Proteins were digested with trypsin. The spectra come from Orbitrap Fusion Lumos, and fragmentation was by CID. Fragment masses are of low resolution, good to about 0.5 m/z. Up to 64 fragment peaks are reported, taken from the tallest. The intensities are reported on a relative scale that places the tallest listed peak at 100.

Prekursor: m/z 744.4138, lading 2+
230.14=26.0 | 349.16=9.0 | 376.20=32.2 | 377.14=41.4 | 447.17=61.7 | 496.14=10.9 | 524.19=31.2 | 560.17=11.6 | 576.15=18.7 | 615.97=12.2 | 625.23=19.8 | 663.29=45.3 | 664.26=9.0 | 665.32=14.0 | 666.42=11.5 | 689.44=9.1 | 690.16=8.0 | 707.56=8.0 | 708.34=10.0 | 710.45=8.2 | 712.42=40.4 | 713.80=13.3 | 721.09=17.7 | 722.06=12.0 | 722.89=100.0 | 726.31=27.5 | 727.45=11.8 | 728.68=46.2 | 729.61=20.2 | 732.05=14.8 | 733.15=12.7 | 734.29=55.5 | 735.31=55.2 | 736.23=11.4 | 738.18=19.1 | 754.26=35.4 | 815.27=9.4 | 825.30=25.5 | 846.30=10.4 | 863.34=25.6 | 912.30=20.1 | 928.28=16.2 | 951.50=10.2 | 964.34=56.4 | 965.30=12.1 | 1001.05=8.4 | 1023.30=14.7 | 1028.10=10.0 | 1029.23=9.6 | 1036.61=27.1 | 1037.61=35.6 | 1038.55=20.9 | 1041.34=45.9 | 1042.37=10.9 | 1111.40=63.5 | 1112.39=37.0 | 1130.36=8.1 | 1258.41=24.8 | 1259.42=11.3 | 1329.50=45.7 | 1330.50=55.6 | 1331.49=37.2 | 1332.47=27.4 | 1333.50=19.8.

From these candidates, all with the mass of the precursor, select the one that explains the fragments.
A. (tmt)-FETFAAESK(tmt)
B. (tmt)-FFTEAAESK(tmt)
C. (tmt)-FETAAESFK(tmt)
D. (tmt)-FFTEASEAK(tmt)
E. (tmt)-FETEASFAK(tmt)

D

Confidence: confident, 99%
Ion assignments: 1111.40 (y(8)) | 447.17 (y(2)) | 964.34 (y(7)) | 734.29 (y(5)) | 1041.34 (b(7)) | 663.29 (y(4)) | 377.14 (b(1)) | 754.26 (b(4)) | 376.20 (y(1)) | 524.19 (b(2)) | 726.31 (a(4)) | 863.34 (y(6)) | 825.30 (b(5)) | 912.30 (b(6)) | 625.23 (b(3)) | 576.15 (y(3)) | 1023.30 (b(7)-H2O) | 965.30 (y(7) iso1) | 496.14 (a(2)) | 1042.37 (b(7) iso1) | 846.30 (y(6)-NH3) | 349.16 (a(1)) | 664.26 (y(4) iso1)